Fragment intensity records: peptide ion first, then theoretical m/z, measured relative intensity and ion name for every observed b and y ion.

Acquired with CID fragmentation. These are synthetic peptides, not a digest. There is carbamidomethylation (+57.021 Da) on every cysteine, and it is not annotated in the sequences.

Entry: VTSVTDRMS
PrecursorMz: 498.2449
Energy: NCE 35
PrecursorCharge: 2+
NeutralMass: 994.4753
mz_values: [201.123,237.090,288.155,305.137,380.203,387.224,393.191,398.187,445.724,448.711,488.271,508.218,603.298,609.266,708.334,759.400,795.367,890.440,896.414]
intensity_values: [22,6,6,1,4,15,14,10,100,21,4,19,5,71,20,14,94,9,6]
ann: ["b2+","y2+","b3+","y5++","b7++","b4+","y3+","y7++","b8++","y8++","b5+","y4+","b6+","y5+","y6+","b7+","y7+","b8+","y8+"]

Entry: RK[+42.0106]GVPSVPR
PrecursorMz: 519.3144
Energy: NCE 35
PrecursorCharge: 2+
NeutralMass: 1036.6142
mz_values: [175.119,229.640,272.172,327.214,334.198,356.211,371.240,384.235,441.264,458.272,483.304,555.325,580.357,654.393,667.389,711.415,766.457,863.510,881.520]
intensity_values: [12,2,20,6,3,2,4,2,3,3,17,27,1,6,18,29,100,18,44]
ann: ["y1+","y4++","y2+","b2+","b6++","y7++","y3+","b3+","y8++","y4+","b4+","y5+","b5+","y6+","b6+","y7+","b7+","b8+","y8+"]

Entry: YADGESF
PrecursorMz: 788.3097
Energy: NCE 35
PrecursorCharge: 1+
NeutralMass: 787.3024
mz_values: [235.108,253.118,350.135,382.161,407.156,439.182,536.199,554.209,623.231,625.246]
intensity_values: [3,5,23,1,5,2,100,25,56,4]
ann: ["b2+","y2+","b3+","y3+","b4+","y4+","b5+","y5+","b6+","y6+"]

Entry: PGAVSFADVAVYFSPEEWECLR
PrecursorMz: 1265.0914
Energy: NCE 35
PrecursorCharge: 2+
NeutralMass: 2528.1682
mz_values: [412.219,448.234,559.287,577.276,630.325,745.352,763.356,807.867,843.385,844.420,892.398,915.457,985.951,1014.525,1021.441,1059.485,1103.001,1118.494,1152.536,1177.589,1188.054,1205.526,1216.565,1324.657,1352.594,1411.689,1515.657,1614.726,1637.785,1685.763,1766.827,1784.831,1899.858,1970.895]
intensity_values: [1,3,1,4,5,22,9,2,1,14,6,20,2,34,2,1,2,63,1,18,3,79,2,13,56,10,100,33,2,48,3,15,8,5]
ann: ["b5+","y3+","b6+","y4+","b7+","b8+","y5+","y12++","y13++","b9+","y6+","b10+","y16++","b11+","y7+","y17++","y18++","y8+","y19++","b12+","y20++","y9+","y21++","b13+","y10+","b14+","y11+","y12+","b16+","y13+","b17+","y14+","y15+","y16+"]

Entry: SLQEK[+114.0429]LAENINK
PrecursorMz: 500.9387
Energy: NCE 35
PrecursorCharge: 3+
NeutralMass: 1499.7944
mz_values: [147.113,201.123,244.645,261.156,309.166,329.182,344.685,350.685,374.240,401.227,407.227,442.745,458.225,488.283,507.267,522.296,564.288,586.817,617.325,620.830,650.846,677.852,688.362,700.362,707.388,801.446,813.446,884.484,1013.526]
intensity_values: [2,23,2,10,3,6,13,6,8,12,30,50,16,37,3,11,8,37,56,9,100,18,51,10,4,6,10,3,1]
ann: ["y1+","b2+","y4++","y2+","y5++","b3+","y6++","b5++","y3+","y7++","b6++","b7++","b4+","y4+","b8++","y8++","b9++","y9++","y5+","b10++","y10++","b11++","y6+","b5+","y11++","y7+","b6+","b7+","b8+"]

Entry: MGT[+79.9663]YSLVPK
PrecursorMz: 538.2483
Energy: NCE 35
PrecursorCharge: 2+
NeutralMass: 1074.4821
mz_values: [189.069,244.166,272.179,343.234,370.083,444.217,456.318,472.728,543.350,620.179,706.413,733.263,832.331,887.427,929.384,944.449]
intensity_values: [6,100,12,16,21,46,8,6,7,2,36,3,15,9,3,22]
ann: ["b2+","y2+","y5++","y3+","b3+","y7++","y4+","y8++","y5+","b5+","y6+","b6+","b7+","y7+","b8+","y8+"]

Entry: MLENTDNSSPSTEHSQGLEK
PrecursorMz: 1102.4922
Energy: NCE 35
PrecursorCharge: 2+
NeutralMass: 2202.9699
mz_values: [389.239,446.261,558.270,574.320,589.265,606.796,661.352,704.292,750.850,798.410,808.363,815.836,818.335,858.887,905.367,915.909,927.453,964.918,980.430,992.399,1028.501,1029.439,1036.972,1115.533,1176.484,1212.585,1299.618,1386.650,1406.574,1500.693,1543.633,1615.719,1630.665,1716.767,1758.724,1815.745,1830.810,1928.829]
intensity_values: [1,7,3,4,3,3,19,10,5,29,2,2,6,8,7,23,13,2,23,8,15,19,2,5,3,100,26,15,3,33,10,9,4,3,4,2,2,4]
ann: ["y3+","y4+","y10++","y5+","b5+","y11++","y6+","b6+","y14++","y7+","y15++","b15++","b7+","y16++","b8+","y17++","y8+","b18++","y18++","b9+","y9+","b19++","y19++","y10+","b11+","y11+","y12+","y13+","b13+","y14+","b14+","y15+","b15+","y16+","b16+","b17+","y17+","b18+"]

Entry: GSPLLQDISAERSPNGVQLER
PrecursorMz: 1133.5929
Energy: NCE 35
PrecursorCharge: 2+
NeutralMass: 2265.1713
mz_values: [545.304,578.315,644.373,678.355,701.394,721.871,778.413,783.400,815.437,824.451,835.926,899.956,911.483,912.490,956.498,982.016,982.520,999.522,1013.040,1061.566,1111.563,1155.623,1267.664,1354.696,1355.703,1555.819,1565.792,1721.882,1849.940]
intensity_values: [2,5,2,2,3,3,100,2,1,1,5,1,1,16,3,5,5,18,2,10,7,8,10,4,3,2,2,3,2]
ann: ["y4+","y10++","y5+","y12++","y6+","y13++","y14++","b15++","y7+","b8+","y15++","y16++","b9+","y8+","y17++","b19++","b10+","y9+","y18++","y19++","b11+","y10+","b12+","b13+","y12+","y14+","b15+","b17+","b18+"]